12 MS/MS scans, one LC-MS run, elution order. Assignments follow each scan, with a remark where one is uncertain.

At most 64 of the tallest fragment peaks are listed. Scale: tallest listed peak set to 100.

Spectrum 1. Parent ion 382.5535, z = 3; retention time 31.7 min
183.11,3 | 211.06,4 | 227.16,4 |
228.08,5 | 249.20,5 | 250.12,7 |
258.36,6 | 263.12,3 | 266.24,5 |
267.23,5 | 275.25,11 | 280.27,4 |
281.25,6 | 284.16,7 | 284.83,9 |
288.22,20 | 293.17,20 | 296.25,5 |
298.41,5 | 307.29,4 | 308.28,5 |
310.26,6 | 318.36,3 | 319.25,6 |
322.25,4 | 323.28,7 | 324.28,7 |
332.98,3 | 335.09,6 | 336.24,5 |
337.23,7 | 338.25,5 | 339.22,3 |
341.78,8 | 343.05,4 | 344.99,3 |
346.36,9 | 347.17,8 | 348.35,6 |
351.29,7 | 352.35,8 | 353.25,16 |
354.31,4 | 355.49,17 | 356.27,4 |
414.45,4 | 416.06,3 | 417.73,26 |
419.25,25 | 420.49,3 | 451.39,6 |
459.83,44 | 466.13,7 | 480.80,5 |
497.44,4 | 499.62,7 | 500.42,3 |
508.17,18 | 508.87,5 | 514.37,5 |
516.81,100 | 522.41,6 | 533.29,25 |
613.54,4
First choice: LNKASVNMLR
Assignment confidence: 0.99
Modified residues: none | Backbone bonds with an ion: 6 of 9
Peak assignments: 516.81 = y9^2; 459.83 = y8^2; 533.29 = y4; 419.25 = y3; 288.22 = y2; 355.49 = b7-H2O^2; 228.08 = b2; 514.37 = b5

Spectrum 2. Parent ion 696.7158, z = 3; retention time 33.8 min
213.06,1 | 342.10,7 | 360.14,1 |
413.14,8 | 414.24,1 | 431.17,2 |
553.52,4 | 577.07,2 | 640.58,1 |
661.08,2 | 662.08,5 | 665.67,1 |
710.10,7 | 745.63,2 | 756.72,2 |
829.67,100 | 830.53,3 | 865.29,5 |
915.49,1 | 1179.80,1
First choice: [Acetyl]-SETAPAAPAAPAPAEKTPIKK
Assignment confidence: 0.90
Modified residues: acetylation on the N-terminus | Backbone bonds with an ion: 5 of 20
Peak assignments: 829.67 = y17^2; 413.14 = b4-H2O; 342.10 = b3-H2O; 710.10 = y14^2; 865.29 = y18^2; 553.52 = y17^3; 745.63 = y15^2; 431.17 = b4; 1179.80 = y11; 414.24 = b4-H2O M+1; 360.14 = b3

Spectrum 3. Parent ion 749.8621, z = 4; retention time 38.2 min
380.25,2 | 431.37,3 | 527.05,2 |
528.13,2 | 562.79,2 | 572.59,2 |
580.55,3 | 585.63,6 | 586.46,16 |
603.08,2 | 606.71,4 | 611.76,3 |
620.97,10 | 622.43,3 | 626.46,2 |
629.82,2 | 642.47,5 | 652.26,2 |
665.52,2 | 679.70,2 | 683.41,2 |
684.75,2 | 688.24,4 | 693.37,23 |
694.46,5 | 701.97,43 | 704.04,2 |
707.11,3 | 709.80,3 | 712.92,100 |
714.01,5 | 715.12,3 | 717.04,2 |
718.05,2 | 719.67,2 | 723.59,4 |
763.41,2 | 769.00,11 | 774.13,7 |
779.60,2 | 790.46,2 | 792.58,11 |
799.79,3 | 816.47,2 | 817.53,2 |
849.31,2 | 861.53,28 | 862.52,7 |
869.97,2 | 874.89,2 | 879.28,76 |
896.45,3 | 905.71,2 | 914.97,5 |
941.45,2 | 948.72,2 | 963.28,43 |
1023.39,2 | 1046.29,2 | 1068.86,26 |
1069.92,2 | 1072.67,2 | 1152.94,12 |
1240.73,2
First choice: GHAPSTAAPAPNPAPLSSSMQPDEERQPR
Assignment confidence: 0.90
Modified residues: none | Backbone bonds with an ion: 6 of 28
Peak assignments: 712.92 = y19^3; 879.28 = y15^2; 963.28 = y17^2; 861.53 = b10; 1068.86 = y19^2; 693.37 = b8; 586.46 = y15^3; 1152.94 = y21^2; 769.00 = y21^3; 792.58 = y22^3; 620.97 = b14^2; 862.52 = b10 M+1; 774.13 = y13^2; 694.46 = b8 M+1; 622.43 = b7; 431.37 = b10^2; 1240.73 = b14

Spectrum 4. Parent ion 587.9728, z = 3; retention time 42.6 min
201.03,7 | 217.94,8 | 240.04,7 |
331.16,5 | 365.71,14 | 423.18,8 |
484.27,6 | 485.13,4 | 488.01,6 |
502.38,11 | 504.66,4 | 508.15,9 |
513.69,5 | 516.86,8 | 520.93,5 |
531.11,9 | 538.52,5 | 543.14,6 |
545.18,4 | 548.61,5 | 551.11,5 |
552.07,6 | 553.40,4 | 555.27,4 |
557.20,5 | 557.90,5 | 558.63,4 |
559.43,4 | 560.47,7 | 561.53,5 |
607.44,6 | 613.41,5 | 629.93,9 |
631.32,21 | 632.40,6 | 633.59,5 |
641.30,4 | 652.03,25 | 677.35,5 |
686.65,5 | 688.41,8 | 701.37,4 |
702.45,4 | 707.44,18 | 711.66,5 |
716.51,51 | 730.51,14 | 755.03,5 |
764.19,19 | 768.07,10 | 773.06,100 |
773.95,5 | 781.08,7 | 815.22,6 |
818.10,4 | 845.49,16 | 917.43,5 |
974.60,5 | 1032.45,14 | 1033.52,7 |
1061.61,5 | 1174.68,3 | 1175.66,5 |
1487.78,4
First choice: GC[Carbamidomethyl]IEKLSEDVEQVKK
Assignment confidence: 0.99
Modified residues: carbamidomethylation on C2 | Backbone bonds with an ion: 11 of 14
Peak assignments: 773.06 = y13^2; 716.51 = y12^2; 652.03 = y11^2; 631.32 = y5; 764.19 = y13-H2O^2; 707.44 = y12-H2O^2; 845.49 = y7; 1032.45 = b9; 730.51 = y6; 365.71 = y6^2; 502.38 = y4; 508.15 = b9-H2O^2 or b9-NH3^2; 531.11 = y9^2; 423.18 = y7^2; 516.86 = b9^2; 217.94 = b2; 1033.52 = b9 M+1; 488.01 = y8^2; 484.27 = y4-H2O; 632.40 = y5 M+1; 1061.61 = y9; 974.60 = y8; 917.43 = b8; 331.16 = b3; 613.41 = y5-H2O; 701.37 = b6; 1487.78 = b13; 1174.68 = y10

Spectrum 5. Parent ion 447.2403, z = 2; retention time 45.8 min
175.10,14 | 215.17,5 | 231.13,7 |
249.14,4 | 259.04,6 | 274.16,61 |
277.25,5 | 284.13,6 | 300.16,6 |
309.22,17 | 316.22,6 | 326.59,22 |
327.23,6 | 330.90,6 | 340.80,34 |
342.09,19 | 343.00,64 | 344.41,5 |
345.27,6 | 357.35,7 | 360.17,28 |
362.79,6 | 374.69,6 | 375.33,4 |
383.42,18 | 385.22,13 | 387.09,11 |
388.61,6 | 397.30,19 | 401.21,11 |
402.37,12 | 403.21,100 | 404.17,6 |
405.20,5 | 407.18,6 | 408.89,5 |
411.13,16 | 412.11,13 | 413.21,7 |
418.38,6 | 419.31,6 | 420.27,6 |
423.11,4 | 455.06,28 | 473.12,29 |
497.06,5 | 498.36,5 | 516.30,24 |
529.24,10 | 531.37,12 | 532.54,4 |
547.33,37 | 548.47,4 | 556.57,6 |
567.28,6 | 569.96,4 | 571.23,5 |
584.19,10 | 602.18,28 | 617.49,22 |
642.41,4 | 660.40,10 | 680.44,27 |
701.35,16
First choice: EFTLEVR
Assignment confidence: 0.95
Modified residues: none | Backbone bonds with an ion: 5 of 6
Peak assignments: 403.21 = y3; 274.16 = y2; 360.17 = b3-H2O; 602.18 = b5-H2O; 516.30 = y4; 617.49 = y5; 309.22 = y5^2; 701.35 = b6-H2O; 175.10 = y1; 385.22 = y3-H2O; 259.04 = b2-H2O; 404.17 = y3 M+1; 498.36 = y4-H2O; 249.14 = a2

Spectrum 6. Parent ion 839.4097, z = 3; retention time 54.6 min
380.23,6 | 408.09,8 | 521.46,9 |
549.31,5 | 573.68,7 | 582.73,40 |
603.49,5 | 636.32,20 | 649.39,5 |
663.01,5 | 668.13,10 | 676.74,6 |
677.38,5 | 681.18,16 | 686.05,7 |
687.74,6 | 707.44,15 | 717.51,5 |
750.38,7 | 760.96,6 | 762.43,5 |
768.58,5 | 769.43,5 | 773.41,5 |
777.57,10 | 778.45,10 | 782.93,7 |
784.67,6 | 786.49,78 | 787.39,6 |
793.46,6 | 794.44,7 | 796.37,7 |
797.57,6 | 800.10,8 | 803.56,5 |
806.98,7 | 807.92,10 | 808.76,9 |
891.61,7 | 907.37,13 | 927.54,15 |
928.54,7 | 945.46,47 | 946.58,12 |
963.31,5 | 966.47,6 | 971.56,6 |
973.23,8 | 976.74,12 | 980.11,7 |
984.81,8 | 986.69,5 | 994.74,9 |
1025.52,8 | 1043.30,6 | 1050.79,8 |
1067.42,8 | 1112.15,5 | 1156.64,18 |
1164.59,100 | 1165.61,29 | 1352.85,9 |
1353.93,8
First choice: DIVM[Oxidation]TQGALPNPVPSGESASITC[Carbamidomethyl]R
Assignment confidence: 0.90
Modified residues: oxidation on M4 and carbamidomethylation on C23 | Backbone bonds with an ion: 8 of 23
Peak assignments: 1164.59 = y11; 786.49 = y15^2; 945.46 = b9; 582.73 = y11^2; 1165.61 = y11 M+1; 636.32 = y5; 1156.64 = b11; 681.18 = y13^2; 927.54 = b9-H2O; 707.44 = y6; 907.37 = y18^2; 946.58 = b9 M+1; 668.13 = b13-H2O^2; 777.57 = y15-H2O^2; 1352.85 = b13; 1353.93 = b13 M+1; 1025.52 = b10-NH3; 794.44 = y7; 549.31 = y4

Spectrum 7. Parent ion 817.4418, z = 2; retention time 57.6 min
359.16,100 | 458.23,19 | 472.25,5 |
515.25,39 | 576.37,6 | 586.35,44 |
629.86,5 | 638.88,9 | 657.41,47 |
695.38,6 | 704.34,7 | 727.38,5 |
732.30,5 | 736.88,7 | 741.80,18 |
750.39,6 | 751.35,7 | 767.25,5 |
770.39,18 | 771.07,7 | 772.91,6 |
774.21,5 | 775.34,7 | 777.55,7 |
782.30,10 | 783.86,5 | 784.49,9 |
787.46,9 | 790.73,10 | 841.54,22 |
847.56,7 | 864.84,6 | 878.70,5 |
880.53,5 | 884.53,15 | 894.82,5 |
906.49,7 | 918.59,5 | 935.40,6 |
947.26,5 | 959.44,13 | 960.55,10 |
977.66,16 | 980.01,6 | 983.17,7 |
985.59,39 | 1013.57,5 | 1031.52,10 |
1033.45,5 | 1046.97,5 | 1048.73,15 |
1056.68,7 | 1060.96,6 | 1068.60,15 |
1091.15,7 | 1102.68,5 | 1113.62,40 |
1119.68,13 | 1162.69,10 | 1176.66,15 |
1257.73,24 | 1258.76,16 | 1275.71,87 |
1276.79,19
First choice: LMIYGATNLAAGVPSR
Assignment confidence: 0.99
Modified residues: none | Backbone bonds with an ion: 12 of 15
Peak assignments: 359.16 = y3; 1275.71 = b13; 657.41 = y7; 586.35 = y6; 1113.62 = y12; 515.25 = y5; 985.59 = y10; 1257.73 = b13-H2O; 458.23 = y4; 770.39 = y8; 1258.76 = b13-H2O M+1; 977.66 = b9; 1176.66 = b12; 884.53 = y9; 1048.73 = b10; 959.44 = b9-H2O; 1119.68 = b11; 1031.52 = b10-NH3; 638.88 = y13^2; 1056.68 = y11; 847.56 = b8-NH3; 695.38 = y14^2; 750.39 = b7; 1102.68 = b11-NH3; 732.30 = b7-H2O

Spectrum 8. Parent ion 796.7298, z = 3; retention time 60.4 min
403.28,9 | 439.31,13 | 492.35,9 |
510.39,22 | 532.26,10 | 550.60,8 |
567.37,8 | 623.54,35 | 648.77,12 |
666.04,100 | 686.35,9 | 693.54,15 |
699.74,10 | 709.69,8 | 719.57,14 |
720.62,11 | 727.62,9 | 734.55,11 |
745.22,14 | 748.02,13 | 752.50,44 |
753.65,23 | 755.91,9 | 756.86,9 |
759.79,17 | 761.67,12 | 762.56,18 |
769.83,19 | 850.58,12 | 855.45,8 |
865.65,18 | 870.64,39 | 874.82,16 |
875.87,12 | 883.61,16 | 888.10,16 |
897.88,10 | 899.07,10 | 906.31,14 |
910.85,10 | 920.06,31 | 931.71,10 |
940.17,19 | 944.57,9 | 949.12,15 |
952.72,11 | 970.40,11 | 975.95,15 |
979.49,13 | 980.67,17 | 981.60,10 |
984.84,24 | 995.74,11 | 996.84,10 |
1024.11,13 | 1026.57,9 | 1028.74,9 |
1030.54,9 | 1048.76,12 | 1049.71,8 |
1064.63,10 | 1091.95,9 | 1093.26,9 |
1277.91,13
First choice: EYQEVM[Oxidation]NSKLGLDIEIATYR
Assignment confidence: 0.99
Modified residues: oxidation on M6 | Backbone bonds with an ion: 10 of 19
Peak assignments: 752.50 = y6; 870.64 = y15^2; 623.54 = y5; 920.06 = y16^2; 984.84 = y17^2; 753.65 = y6 M+1; 510.39 = y4; 940.17 = b16^2; 865.65 = y7; 762.56 = b13^2; 980.67 = y8; 883.61 = b15^2; 439.31 = y3; 979.49 = b8-H2O; 1048.76 = y18^2; 734.55 = y6-H2O; 981.60 = y8 M+1; 403.28 = b3-H2O; 492.35 = y4-H2O

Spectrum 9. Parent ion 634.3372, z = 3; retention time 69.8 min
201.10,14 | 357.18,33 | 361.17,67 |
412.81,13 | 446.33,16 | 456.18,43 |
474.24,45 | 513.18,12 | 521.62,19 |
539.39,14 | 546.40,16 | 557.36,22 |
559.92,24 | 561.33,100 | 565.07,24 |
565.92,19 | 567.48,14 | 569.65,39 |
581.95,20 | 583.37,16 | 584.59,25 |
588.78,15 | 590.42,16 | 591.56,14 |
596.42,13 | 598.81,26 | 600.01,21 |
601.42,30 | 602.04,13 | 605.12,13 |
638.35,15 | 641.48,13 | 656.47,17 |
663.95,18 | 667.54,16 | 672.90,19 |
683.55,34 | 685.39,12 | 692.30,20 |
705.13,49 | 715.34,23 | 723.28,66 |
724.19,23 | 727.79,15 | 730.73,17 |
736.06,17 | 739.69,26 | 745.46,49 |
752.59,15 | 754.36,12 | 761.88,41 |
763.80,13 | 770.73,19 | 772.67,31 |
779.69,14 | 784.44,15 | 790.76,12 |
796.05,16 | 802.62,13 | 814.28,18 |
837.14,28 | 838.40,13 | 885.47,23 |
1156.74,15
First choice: DIQVTQSPSSLLASLGER
Assignment confidence: 0.99
Modified residues: none | Backbone bonds with an ion: 9 of 17
Peak assignments: 561.33 = y5; 361.17 = y3; 723.28 = y14^2; 745.46 = y7; 474.24 = y4; 456.18 = b4; 761.88 = b15-H2O^2; 357.18 = b3; 772.67 = y15^2; 837.14 = y16^2; 557.36 = b5; 672.90 = y13^2; 1156.74 = b11; 539.39 = b5-H2O; 201.10 = a2; 685.39 = b6; 754.36 = b7-H2O

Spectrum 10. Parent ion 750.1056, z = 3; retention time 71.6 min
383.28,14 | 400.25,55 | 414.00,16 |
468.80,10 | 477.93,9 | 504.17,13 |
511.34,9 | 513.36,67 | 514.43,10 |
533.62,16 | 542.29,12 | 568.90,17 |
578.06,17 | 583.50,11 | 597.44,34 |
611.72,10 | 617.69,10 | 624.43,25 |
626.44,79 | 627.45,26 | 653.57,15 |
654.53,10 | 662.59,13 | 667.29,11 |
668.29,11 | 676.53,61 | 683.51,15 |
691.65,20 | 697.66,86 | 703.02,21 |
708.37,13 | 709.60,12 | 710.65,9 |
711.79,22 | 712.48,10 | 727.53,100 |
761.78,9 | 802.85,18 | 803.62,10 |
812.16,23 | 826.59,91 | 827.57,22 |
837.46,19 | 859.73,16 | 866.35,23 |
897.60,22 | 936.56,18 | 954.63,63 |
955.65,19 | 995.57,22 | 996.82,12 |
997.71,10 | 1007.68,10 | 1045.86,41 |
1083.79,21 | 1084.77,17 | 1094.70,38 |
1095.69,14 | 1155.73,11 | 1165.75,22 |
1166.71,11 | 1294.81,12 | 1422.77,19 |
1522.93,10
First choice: SAPVLRLEEVAEGAVTILPKR
Assignment confidence: 0.99
Modified residues: none | Backbone bonds with an ion: 12 of 20
Peak assignments: 727.53 = y6; 826.59 = y7; 697.66 = y19^3; 626.44 = y5; 513.36 = y4; 954.63 = y9; 676.53 = b13^2; 400.25 = y3; 1045.86 = y19^2; 1094.70 = b10; 624.43 = b6; 812.16 = b16^2; 827.57 = y7 M+1; 1165.75 = b11; 897.60 = y8; 995.57 = b9; 711.79 = b14^2; 1083.79 = y10; 703.02 = b14-H2O^2; 1422.77 = b14; 955.65 = y9 M+1; 568.90 = y11-H2O^2; 578.06 = y11^2; 1084.77 = y10 M+1; 414.00 = y7^2; 859.73 = b17-H2O^2; 1095.69 = b10 M+1; 383.28 = y3-NH3; 1294.81 = b12; 542.29 = y10^2 or y15^3; 583.50 = b11^2; 1166.71 = b11 M+1; 514.43 = y4 M+1; 761.78 = b15^2; 477.93 = y9^2

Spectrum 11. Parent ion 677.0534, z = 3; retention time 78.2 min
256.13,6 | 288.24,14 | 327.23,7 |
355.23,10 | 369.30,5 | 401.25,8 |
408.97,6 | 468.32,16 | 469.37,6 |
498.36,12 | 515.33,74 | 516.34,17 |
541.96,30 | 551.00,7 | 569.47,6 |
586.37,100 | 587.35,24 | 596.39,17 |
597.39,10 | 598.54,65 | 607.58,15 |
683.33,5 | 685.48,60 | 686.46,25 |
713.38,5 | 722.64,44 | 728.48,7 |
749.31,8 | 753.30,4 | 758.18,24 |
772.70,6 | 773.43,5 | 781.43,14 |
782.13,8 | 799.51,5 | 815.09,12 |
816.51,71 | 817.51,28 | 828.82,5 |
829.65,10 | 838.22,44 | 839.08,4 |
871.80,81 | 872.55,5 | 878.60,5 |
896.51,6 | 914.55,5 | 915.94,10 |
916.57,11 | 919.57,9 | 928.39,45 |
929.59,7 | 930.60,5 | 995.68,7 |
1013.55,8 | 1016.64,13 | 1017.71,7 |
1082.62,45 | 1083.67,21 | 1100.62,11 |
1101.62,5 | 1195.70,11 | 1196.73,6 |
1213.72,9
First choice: VVGVIGASGSSVSIMVANILR
Assignment confidence: 0.99
Modified residues: none | Backbone bonds with an ion: 16 of 20
Peak assignments: 586.37 = y5; 871.80 = b19^2; 515.33 = y4; 816.51 = y7; 598.54 = b14-H2O^2; 685.48 = y6; 1082.62 = b13-H2O; 928.39 = b20^2; 722.64 = b16^2; 838.22 = y17^2; 541.96 = b13-H2O^2; 817.51 = y7 M+1; 686.46 = y6 M+1; 758.18 = b17^2; 587.35 = y5 M+1; 1083.67 = b13-H2O M+1; 516.34 = y4 M+1; 596.39 = b7; 468.32 = b5; 607.58 = b14^2; 781.43 = y16^2; 288.24 = y2; 1016.64 = y9; 815.09 = b18^2; 498.36 = y4-NH3 or b12-H2O^2; 1100.62 = b13; 1195.70 = b14-H2O; 355.23 = b4; 915.94 = y19^2; 1213.72 = b14; 1013.55 = b12; 401.25 = y3; 327.23 = a4; 551.00 = b13^2; 1017.71 = y9 M+1; 1196.73 = b14-H2O M+1; 408.97 = y7^2; 256.13 = b3; 896.51 = b11-H2O; 469.37 = b5 M+1; 878.60 = y18-H2O^2; 914.55 = b11; 713.38 = b16-H2O^2; 683.33 = b8; 1101.62 = b13 M+1

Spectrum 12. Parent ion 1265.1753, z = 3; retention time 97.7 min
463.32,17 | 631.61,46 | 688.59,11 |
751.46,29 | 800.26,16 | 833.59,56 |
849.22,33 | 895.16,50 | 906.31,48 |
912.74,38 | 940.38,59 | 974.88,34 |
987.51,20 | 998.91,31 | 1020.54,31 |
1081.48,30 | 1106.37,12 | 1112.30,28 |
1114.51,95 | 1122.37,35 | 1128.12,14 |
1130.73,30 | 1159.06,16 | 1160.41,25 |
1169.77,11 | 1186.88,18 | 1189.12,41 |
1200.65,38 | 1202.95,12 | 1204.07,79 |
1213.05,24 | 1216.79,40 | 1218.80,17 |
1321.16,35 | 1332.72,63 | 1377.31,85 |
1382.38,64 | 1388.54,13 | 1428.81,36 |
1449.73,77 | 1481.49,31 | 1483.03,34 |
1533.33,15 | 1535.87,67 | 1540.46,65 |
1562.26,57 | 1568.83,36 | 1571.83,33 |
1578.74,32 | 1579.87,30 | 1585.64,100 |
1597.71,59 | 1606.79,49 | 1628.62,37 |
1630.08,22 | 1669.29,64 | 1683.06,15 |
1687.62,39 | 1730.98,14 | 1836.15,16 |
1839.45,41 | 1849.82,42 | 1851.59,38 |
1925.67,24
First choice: no reliable match

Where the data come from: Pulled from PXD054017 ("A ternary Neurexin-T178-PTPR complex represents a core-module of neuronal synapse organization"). Species listed for the study: Mus musculus and Rattus norvegicus. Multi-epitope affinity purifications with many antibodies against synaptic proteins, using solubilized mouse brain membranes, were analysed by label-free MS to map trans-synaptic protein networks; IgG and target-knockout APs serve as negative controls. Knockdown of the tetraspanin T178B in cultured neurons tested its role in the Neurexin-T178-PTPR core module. Experimental condition: material: brain membrane fraction; treatment: affinity purification with anti-GRM4; method: Orbitrap Elite, CID top10. Protease used: trypsin. Precursors were fragmented using CID. Low-resolution MS/MS; allow 0.5 m/z on fragment masses.